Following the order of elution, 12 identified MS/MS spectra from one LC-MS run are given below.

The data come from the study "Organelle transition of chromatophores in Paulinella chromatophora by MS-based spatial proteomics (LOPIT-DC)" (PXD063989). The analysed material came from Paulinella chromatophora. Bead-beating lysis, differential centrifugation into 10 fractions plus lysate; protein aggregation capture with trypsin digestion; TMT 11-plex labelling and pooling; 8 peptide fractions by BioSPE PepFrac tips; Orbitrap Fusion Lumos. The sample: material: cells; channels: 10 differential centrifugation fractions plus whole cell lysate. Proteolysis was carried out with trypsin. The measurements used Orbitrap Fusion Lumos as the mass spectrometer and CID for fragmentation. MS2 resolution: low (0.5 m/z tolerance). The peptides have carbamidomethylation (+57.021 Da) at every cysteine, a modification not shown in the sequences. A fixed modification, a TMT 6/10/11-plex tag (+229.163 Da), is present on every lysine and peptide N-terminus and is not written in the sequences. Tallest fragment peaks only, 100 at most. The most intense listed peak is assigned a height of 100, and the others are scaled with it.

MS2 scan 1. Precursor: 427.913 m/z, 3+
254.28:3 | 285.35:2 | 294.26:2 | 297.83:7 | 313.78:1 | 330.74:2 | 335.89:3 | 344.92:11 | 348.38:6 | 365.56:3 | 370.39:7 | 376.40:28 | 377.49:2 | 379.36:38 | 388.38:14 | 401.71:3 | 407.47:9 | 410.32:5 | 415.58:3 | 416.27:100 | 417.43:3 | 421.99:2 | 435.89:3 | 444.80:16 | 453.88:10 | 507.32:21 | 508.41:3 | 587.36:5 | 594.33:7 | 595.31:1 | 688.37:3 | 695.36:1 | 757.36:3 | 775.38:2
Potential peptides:
* AASQTSMK (98%)
PTMs: only the fixed ones; Theoretical neutral mass: 1280.7164 Da; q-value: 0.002; Residues the ladder does not order: A1-Q4
Peak assignments:
mz,ion
254.28,y2(2+)
297.83,y3(2+)
335.89,b5-H2O(2+)
344.92,b5(2+)
348.38,y4(2+)
376.40,y1
377.49,y1 iso1
379.36,b6-H2O(2+)
388.38,b6(2+)
444.80,b7-H2O(2+)
453.88,b7(2+)
507.32,y2
508.41,y2 iso1
587.36,b4
594.33,y3
595.31,y3 iso1
688.37,b5
695.36,y4
775.38,b6

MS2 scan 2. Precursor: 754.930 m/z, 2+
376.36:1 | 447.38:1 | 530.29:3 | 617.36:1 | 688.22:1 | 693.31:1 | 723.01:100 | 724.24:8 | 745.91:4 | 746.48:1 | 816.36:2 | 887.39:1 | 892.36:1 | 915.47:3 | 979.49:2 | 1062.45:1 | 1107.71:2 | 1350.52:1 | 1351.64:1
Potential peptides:
* TAGASAQVM[+15.9949]AK (90%)
PTMs: oxidation on M9; Theoretical neutral mass: 1507.8434 Da; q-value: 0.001; Residues the ladder does not order: T1-A4, A6-Q7, A10-K11
Peak assignments:
mz,ion
530.29,b4
617.36,b5
693.31,y4
745.91,precursor-H2O(2+)
816.36,b7
915.47,b8
1062.45,b9

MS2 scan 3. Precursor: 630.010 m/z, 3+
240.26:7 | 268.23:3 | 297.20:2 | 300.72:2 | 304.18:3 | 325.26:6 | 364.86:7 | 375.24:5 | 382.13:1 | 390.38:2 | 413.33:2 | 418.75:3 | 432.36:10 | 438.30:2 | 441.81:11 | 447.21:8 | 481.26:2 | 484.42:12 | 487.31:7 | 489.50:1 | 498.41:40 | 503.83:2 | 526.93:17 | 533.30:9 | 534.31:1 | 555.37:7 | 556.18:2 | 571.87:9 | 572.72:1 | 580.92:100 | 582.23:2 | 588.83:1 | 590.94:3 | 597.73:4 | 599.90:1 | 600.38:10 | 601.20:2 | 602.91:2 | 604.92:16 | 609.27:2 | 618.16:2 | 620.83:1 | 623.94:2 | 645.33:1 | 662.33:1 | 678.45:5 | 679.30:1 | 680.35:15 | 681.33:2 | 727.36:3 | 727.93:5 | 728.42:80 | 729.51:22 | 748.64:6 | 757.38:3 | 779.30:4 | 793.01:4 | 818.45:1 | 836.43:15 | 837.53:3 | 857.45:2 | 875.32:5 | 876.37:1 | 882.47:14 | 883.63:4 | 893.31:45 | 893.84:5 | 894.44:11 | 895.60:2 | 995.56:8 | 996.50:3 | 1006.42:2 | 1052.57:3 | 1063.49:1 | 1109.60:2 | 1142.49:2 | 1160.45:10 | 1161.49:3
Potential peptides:
* LSGIQPGIGGVM[+15.9949]TGAER (99%)
PTMs: oxidation on M12; Theoretical neutral mass: 1887.0087 Da; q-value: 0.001; Residues the ladder does not order: L1-G3
Peak assignments:
mz,ion
304.18,y2
375.24,y3
418.75,y8(2+)
432.36,y4
441.81,b7(2+)
447.21,y9(2+)
487.31,b3
498.41,b8(2+)
503.83,y10(2+)
526.93,b9(2+)
533.30,y5
534.31,y5 iso1
555.37,b10(2+)
571.87,y12-H2O(2+)
580.92,y12(2+)
600.38,b4
601.20,b4 iso1
604.92,b11(2+)
678.45,b12(2+)
680.35,y6
681.33,y6 iso1
728.42,b5
729.51,b5 iso1
757.38,b14(2+)
779.30,y7
793.01,b15(2+)
836.43,y8
837.53,y8 iso1
857.45,b16(2+)
882.47,b7
883.63,b7 iso1
893.31,y9
995.56,b8
996.50,b8 iso1
1006.42,y10
1052.57,b9
1063.49,y11
1109.60,b10
1160.45,y12
1161.49,y12 iso1

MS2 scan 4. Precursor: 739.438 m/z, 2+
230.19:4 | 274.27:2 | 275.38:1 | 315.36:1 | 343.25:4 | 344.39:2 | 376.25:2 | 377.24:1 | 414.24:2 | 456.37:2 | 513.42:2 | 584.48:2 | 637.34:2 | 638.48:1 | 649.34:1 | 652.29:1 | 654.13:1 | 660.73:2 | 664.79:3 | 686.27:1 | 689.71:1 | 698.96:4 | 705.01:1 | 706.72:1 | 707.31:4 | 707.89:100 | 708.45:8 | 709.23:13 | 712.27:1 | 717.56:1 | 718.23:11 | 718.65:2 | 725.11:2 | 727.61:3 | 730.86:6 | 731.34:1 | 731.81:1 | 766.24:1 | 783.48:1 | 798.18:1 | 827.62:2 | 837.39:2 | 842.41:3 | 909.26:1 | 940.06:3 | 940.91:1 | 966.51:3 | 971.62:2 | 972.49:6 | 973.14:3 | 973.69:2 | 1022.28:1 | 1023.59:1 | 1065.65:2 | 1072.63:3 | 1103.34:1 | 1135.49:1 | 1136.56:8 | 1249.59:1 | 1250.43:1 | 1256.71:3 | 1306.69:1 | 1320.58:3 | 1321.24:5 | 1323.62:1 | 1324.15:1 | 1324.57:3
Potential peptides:
* ILQLEM[+15.9949]EK (90%)
PTMs: oxidation on M6; Theoretical neutral mass: 1476.8627 Da; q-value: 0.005; Residues the ladder does not order: Q3-E7
Peak assignments:
mz,ion
343.25,b1
376.25,y1
456.37,b2

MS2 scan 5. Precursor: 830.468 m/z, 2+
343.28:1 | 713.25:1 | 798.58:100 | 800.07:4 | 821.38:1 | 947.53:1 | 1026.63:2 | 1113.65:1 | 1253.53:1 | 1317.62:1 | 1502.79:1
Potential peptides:
* LGM[+15.9949]SPSEVNVIIR (90%)
PTMs: oxidation on M3; Theoretical neutral mass: 1658.9228 Da; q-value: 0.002; Residues the ladder does not order: G2-M3, P5-E7, V8-R13
Peak assignments:
mz,ion
343.28,b1
947.53,b7
1026.63,y9
1113.65,y10

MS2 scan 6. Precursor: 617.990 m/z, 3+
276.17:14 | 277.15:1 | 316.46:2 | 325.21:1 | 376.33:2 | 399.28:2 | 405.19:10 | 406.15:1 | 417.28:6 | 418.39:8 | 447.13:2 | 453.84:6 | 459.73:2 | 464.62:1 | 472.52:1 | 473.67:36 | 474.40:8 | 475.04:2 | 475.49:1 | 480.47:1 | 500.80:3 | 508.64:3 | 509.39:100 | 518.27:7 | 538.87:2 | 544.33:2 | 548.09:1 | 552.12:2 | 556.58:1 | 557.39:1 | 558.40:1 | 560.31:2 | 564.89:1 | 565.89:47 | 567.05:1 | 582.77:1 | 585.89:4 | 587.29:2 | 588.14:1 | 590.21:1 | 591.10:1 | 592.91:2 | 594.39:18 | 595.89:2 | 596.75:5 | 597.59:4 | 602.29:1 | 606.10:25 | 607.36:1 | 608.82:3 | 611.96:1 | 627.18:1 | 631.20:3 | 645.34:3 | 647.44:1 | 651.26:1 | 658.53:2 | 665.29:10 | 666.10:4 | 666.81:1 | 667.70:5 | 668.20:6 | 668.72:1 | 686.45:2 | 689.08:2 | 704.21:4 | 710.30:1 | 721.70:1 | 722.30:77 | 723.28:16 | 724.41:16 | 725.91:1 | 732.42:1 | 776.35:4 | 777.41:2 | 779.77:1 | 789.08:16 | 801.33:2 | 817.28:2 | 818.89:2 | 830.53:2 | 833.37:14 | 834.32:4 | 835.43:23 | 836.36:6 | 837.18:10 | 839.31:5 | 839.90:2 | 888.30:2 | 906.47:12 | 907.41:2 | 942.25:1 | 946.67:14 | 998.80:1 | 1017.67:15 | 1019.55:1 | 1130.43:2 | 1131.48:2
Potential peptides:
* ANETMGIALGM[+15.9949]IETR (99%)
PTMs: oxidation on M11; Theoretical neutral mass: 1850.9433 Da; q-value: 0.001; Residues the ladder does not order: A1-E3, T14-R15
Peak assignments:
mz,ion
276.17,y2
405.19,y3
406.15,y3 iso1
418.39,y7(2+)
453.84,y8(2+)
473.67,b7(2+)
509.39,b8(2+)
518.27,y4
538.87,y10(2+)
544.33,b3
565.89,b9(2+)
594.39,b10(2+)
645.34,b4
665.29,y5
666.10,y5 iso1
722.30,y6
723.28,y6 iso1
724.41,b12(2+)
789.08,b13(2+)
833.37,b6
834.32,b6 iso1
835.43,y7
836.36,y7 iso1
906.47,y8
907.41,y8 iso1
946.67,b7
1017.67,b8

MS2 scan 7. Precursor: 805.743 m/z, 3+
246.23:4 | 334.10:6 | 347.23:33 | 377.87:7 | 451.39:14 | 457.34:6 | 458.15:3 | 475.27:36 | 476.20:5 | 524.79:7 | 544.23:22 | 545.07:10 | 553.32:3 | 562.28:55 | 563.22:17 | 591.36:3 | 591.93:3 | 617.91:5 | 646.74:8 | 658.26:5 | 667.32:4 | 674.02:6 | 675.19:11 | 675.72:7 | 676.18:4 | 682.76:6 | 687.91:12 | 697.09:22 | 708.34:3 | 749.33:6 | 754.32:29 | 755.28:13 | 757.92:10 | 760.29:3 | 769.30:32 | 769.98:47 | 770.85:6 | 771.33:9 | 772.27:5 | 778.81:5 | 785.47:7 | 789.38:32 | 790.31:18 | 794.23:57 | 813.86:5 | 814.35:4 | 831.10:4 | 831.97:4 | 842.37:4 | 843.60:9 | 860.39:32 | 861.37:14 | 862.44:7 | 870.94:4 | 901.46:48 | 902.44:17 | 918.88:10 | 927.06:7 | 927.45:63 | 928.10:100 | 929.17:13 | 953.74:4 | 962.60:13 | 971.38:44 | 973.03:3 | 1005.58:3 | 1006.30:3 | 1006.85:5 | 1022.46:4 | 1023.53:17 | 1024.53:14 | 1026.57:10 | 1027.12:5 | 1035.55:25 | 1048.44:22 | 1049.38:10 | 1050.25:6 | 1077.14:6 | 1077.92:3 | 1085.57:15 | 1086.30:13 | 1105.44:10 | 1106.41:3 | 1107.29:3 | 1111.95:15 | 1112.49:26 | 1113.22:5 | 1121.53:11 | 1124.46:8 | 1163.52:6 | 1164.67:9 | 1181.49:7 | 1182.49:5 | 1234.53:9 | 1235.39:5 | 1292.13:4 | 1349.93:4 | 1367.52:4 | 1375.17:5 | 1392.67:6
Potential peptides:
* ADQPLFFGEGTYANLSQTAR (99%)
PTMs: only the fixed ones; Theoretical neutral mass: 2414.2069 Da; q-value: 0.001; Residues the ladder does not order: A1-Q3, P4-L5
Peak assignments:
mz,ion
246.23,y2
347.23,y3
451.39,b6(2+)
475.27,y4
476.20,y4 iso1
544.23,b3
545.07,b3 iso1
562.28,y5
563.22,y5 iso1
591.36,y11(2+)
687.91,b11-H2O(2+)
697.09,b11(2+)
754.32,b5
755.28,b5 iso1
757.92,y14(2+)
769.30,b12-H2O(2+)
771.33,y7-H2O
772.27,y7-H2O iso1
789.38,y7
790.31,y7 iso1
813.86,b13(2+)
842.37,y8-H2O
860.39,y8
861.37,y8 iso1
870.94,b14(2+)
901.46,b6
902.44,b6 iso1
927.45,b15(2+)
971.38,b16(2+)
1023.53,y9
1024.53,y9 iso1
1048.44,b7
1049.38,b7 iso1
1085.57,b18(2+)
1105.44,b8
1106.41,b8 iso1
1111.95,b19-H2O(2+)
1121.53,b19(2+)
1124.46,y10
1163.52,y11-H2O
1181.49,y11
1182.49,y11 iso1
1234.53,b9
1235.39,b9 iso1
1392.67,b11

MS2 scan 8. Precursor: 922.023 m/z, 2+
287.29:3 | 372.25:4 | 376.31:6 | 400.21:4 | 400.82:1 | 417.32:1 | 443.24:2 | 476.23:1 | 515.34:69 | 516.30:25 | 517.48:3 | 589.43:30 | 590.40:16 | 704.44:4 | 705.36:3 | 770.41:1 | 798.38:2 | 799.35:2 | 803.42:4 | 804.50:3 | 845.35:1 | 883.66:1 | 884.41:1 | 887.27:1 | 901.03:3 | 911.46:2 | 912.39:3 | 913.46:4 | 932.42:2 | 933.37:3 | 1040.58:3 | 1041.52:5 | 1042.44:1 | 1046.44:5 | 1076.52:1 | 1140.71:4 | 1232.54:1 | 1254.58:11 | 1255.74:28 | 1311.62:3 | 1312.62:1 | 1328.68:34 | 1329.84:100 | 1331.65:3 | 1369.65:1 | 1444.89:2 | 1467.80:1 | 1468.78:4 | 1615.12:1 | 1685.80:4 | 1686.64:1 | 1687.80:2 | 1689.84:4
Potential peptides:
* GLDPWIEVDGGVK (99%)
PTMs: only the fixed ones; Theoretical neutral mass: 1842.0293 Da; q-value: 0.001; Residues the ladder does not order: P4-W5, G11-V12
Peak assignments:
mz,ion
287.29,b1
372.25,a2
376.31,y1
400.21,b2
515.34,b3
516.30,b3 iso1
589.43,y4
704.44,y5
798.38,b5
803.42,y6
911.46,b6
1040.58,b7
1254.58,b9
1311.62,b10
1312.62,b10 iso1
1328.68,y10
1467.80,b12

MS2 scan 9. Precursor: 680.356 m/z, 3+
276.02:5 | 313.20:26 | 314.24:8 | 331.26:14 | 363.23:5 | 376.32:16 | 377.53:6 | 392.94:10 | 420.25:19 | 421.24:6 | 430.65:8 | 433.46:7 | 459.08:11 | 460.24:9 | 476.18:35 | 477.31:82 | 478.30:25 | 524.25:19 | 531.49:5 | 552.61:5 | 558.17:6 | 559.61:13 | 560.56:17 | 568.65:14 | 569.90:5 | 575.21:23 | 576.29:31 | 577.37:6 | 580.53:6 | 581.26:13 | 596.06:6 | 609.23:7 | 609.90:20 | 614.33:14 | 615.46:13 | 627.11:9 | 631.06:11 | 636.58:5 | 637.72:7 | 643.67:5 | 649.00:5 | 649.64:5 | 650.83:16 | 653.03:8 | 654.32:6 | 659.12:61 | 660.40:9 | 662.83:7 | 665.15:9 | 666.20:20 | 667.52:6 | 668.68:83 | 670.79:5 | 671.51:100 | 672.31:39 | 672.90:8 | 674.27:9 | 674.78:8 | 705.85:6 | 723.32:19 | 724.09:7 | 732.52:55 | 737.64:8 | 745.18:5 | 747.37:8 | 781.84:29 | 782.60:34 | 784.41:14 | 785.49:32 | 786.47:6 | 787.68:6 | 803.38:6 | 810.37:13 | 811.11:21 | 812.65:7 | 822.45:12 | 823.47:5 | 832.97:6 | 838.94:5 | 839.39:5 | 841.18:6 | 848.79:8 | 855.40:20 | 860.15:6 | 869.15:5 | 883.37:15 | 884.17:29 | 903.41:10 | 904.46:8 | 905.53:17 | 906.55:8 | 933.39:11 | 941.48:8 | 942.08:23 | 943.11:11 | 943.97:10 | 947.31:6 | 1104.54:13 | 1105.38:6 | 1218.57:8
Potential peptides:
* LSTSEIDEIVM[+15.9949]VGGSTR (99%)
PTMs: oxidation on M11; Theoretical neutral mass: 2038.0455 Da; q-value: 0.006; Residues the ladder does not order: L1-T3, S4-E5, I6-E8
Peak assignments:
mz,ion
276.02,y2
363.23,y3
420.25,y4
421.24,y4 iso1
477.31,y5
478.30,y5 iso1
531.49,b3
576.29,y6
577.37,y6 iso1
659.12,b10(2+)
723.32,y7
732.52,b11(2+)
747.37,b5
781.84,b12(2+)
810.37,b13(2+)
822.45,y8
823.47,y8 iso1
838.94,b14(2+)
933.39,b16(2+)
1104.54,b8
1105.38,b8 iso1

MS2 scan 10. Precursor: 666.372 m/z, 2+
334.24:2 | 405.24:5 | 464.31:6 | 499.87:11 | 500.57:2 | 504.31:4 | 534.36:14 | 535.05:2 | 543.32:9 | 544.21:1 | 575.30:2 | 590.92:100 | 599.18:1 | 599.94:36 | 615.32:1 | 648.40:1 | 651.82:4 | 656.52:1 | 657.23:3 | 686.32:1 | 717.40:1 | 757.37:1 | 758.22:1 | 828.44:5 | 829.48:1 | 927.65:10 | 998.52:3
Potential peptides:
* SNAIAAAVASLD (90%)
PTMs: only the fixed ones; Theoretical neutral mass: 1330.7295 Da; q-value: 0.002; Residues the ladder does not order: S1-A7, A9-D12
Peak assignments:
mz,ion
405.24,y4
504.31,y5
657.23,precursor-H2O(2+)
828.44,b7
829.48,b7 iso1
927.65,b8

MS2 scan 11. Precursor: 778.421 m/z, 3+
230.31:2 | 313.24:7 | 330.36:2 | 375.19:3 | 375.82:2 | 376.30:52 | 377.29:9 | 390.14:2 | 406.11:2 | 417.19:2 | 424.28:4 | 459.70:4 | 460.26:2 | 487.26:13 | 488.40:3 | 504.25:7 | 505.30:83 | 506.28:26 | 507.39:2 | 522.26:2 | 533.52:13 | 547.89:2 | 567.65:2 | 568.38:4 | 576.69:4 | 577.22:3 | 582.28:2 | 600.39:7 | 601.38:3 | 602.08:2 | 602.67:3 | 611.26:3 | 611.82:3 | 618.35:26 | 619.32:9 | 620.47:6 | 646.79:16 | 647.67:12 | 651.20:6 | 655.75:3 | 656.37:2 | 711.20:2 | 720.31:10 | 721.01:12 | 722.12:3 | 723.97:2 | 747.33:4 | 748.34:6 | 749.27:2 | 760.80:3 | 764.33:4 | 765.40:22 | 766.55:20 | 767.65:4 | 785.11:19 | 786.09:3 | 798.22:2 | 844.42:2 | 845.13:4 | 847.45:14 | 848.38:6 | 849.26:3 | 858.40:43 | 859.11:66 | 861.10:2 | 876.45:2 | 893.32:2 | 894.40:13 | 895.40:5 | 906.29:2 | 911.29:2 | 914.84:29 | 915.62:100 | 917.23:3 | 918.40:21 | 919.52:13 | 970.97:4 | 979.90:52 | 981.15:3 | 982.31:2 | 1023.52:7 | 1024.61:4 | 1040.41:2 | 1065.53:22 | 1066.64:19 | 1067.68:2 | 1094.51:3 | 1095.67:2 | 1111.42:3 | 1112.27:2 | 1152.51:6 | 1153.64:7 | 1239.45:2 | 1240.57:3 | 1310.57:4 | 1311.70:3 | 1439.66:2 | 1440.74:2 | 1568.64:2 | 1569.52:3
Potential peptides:
* YINQVAFSSAEEFLEK (99%)
PTMs: only the fixed ones; Theoretical neutral mass: 2332.2357 Da; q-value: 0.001; Residues the ladder does not order: Y1-Q4
Peak assignments:
mz,ion
376.30,y1
377.29,y1 iso1
487.26,y2-H2O
488.40,y2-H2O iso1
505.30,y2
533.52,b7(2+)
576.69,b8(2+)
600.39,y3-H2O
611.26,b9-H2O(2+)
618.35,y3
619.32,y3 iso1
646.79,b10-H2O(2+)
655.75,b10(2+)
720.31,b11(2+)
747.33,y4-H2O
748.34,b4
749.27,b4 iso1
765.40,y4
785.11,b12(2+)
847.45,b5
858.40,b13(2+)
894.40,y5
895.40,y5 iso1
914.84,b14(2+) or y14(2+)
918.40,b6
919.52,b6 iso1
979.90,b15(2+)
1023.52,y6
1024.61,y6 iso1
1065.53,b7
1094.51,y7
1095.67,y7 iso1
1152.51,b8
1310.57,b10
1311.70,b10 iso1
1439.66,b11
1568.64,b12

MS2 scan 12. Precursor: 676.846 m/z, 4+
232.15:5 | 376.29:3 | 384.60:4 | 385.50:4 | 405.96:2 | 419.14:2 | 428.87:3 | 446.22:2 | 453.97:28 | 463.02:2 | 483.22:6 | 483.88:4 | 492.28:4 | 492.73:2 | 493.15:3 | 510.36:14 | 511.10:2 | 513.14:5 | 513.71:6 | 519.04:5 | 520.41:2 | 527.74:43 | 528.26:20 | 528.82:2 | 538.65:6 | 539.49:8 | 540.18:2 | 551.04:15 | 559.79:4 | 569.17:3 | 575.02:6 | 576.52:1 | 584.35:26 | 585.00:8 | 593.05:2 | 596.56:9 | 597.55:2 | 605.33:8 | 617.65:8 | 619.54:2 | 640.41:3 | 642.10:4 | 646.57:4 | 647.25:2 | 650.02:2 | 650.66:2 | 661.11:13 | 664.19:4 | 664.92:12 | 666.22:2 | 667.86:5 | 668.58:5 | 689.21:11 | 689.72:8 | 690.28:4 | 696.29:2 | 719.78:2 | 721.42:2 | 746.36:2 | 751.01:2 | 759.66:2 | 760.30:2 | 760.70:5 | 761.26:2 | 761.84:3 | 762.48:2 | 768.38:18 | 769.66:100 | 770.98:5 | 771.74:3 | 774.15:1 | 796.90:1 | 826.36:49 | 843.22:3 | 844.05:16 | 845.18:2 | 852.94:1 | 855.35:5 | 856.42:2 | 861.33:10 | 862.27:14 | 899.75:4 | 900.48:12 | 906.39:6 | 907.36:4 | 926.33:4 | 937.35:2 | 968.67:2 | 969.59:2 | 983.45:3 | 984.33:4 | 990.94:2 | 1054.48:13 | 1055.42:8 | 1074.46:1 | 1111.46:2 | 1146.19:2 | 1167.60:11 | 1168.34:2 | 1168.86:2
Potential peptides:
* FDLYSQALCGEDGLPHLIVDGR (99%)
PTMs: only the fixed ones; Theoretical neutral mass: 2703.3529 Da; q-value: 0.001; Residues the ladder does not order: F1-D2, D12-G13, P15-D20, G21-R22
Peak assignments:
mz,ion
232.15,y2
453.97,y8(2+) or y13-H2O(3+)
492.28,b2
510.36,y9(2+)
527.74,b7(2+)
551.04,y15(3+)
584.35,b8(2+)
596.56,y11(2+)
605.33,b3
661.11,y12(2+)
689.21,y13(2+)
768.38,b4
769.66,y14(2+)
826.36,y15(2+)
855.35,b5
856.42,b5 iso1
861.33,y16(2+)
906.39,y8
907.36,y8 iso1
983.45,b6
1054.48,b7
1055.42,b7 iso1
1167.60,b8